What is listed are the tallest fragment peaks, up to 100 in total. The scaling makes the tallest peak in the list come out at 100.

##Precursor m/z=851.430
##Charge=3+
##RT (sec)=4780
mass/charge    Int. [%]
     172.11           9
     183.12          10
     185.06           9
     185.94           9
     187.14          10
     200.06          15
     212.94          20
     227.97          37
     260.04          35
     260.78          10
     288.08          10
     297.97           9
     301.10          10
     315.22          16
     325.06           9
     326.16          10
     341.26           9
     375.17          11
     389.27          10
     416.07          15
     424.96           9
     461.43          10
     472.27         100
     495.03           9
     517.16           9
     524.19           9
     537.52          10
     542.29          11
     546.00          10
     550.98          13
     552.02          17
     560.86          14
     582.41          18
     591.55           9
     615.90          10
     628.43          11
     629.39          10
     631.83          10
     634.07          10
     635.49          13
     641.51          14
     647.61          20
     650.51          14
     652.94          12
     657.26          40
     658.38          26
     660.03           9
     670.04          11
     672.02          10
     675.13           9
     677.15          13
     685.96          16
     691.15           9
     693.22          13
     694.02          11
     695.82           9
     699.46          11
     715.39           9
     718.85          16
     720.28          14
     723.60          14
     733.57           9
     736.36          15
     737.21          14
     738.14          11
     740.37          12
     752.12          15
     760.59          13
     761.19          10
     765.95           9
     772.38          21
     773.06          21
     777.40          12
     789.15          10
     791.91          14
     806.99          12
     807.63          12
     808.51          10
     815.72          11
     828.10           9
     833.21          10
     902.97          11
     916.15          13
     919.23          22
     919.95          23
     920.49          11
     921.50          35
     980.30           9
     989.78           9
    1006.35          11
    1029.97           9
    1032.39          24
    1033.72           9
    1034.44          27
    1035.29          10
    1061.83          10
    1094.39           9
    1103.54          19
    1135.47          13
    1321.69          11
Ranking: {"LNIGHSNANITGEQALFDGQPDLK": 0.99}
Mods: none | Molecular formula: C110H174N32O38 | Calculated monoisotopic mass: 2551.2667 Da | Bonds covered: 15 of 23 | Stretches of unproven order: L1-N2, G4-N7, A8-N9, G12-E13, G19-Q20, L23-K24
Annotation:
a2: 200.06
b2: 227.97
y2: 260.04
b3: 341.26
y3: 375.17
b9²⁺: 461.43
y4: 472.27
y6: 657.26
b7: 736.36
y7: 772.38
y8: 919.23
b9: 921.50
y9: 1032.39
b10: 1034.44
b10 isotope: 1035.29
y10: 1103.54
b11: 1135.47
b13: 1321.69

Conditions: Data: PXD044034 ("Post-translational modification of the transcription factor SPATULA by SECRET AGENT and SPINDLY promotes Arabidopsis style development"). organism=Arabidopsis thaliana. Protease: trypsin. The instrument in this experiment was Orbitrap Fusion; ions were fragmented by HCD. MS2 resolution: low (0.5 m/z tolerance).